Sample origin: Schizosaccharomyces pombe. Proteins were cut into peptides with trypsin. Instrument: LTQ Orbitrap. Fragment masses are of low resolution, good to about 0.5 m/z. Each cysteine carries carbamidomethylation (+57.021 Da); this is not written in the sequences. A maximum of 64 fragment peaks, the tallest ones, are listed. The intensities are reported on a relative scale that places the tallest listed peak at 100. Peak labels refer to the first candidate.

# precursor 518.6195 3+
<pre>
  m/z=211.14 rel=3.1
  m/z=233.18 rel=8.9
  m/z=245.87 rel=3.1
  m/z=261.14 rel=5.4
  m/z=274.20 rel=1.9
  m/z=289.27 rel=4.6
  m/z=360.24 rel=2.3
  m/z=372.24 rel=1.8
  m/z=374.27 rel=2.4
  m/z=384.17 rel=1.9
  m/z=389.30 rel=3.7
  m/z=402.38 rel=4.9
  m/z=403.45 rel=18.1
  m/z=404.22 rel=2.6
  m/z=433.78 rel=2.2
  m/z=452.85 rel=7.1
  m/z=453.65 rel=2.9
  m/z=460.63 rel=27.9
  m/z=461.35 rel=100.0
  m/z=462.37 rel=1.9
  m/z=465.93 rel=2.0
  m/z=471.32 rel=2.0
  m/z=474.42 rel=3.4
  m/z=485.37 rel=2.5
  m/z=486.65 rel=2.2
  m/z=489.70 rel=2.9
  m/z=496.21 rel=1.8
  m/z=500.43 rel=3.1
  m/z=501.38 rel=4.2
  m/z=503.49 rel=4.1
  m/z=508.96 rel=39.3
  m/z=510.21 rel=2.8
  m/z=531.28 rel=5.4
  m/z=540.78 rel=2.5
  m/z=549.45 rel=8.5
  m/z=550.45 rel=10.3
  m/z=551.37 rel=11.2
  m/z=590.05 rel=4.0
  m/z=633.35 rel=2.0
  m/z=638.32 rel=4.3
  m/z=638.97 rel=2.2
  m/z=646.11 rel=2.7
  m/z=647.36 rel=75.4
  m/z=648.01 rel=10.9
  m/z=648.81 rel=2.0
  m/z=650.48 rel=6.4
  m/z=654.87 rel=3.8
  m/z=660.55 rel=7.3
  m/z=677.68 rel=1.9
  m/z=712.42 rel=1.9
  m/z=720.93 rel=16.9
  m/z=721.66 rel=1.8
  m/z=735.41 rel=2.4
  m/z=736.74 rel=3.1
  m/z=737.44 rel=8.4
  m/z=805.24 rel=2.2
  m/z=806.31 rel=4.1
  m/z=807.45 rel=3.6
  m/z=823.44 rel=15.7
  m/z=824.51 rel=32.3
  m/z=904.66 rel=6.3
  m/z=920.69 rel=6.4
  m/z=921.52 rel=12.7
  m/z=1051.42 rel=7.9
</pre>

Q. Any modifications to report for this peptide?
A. No reportable modification.

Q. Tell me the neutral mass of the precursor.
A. A neutral mass of 1552.837 Da follows from (m/z − 1.00728) × 3.

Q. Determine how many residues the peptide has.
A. A total of 13 residues.

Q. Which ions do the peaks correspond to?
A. a_2 233.18, b_2 261.14, b_6++ 374.27, y_8++ 452.85, y_4 474.42, b_4-H2O 485.37, y_5 531.28, b_9++ 540.78, y_11++ 647.36, b_5 650.48, b_11++ 654.87, y_6 660.55, y_12++ 720.93, y_8 904.66

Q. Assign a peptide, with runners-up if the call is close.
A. LFNKFPFEGVEVK (99%)